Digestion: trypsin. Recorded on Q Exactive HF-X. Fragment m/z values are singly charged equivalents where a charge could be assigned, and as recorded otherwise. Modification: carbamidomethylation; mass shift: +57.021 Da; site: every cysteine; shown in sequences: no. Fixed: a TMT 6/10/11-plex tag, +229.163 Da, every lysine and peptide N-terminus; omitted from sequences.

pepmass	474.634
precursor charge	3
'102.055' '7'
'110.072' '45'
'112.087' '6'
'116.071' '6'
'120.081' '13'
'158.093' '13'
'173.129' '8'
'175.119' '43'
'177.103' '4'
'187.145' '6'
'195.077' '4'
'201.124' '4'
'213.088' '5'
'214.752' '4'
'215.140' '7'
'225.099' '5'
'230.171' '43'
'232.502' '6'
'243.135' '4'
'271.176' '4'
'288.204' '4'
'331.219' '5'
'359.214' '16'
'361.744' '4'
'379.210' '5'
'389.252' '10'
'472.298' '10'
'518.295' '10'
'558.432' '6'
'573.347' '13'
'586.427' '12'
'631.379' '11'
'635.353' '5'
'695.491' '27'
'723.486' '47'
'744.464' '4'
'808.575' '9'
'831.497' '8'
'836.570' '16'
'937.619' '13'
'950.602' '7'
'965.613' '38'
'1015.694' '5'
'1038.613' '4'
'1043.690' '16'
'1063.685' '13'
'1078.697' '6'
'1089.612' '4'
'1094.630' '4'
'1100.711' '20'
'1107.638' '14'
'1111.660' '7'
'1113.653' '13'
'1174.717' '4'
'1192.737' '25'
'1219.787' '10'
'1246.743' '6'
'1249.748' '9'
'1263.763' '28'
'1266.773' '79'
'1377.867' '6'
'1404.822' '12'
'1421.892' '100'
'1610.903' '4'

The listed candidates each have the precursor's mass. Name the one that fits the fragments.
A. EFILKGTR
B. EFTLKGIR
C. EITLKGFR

Selected: C, EITLKGFR. b and y ions matched: 3 for A, 4 for B and 9 for C.

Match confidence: firm, 99%
Marked peaks: 102.055 -> imm. E; 112.087 -> imm. R-NH3; 120.081 -> imm. F; 158.093 -> y1-NH3; 175.119 -> y1; 230.171 -> tag ion; 331.219 -> a1; 359.214 -> b1; 379.210 -> y3; 472.298 -> b2; 573.347 -> b3; 950.602 -> y6; 1015.694 -> a5; 1043.690 -> b5; 1063.685 -> y7; 1100.711 -> b6; 1421.892 -> precursor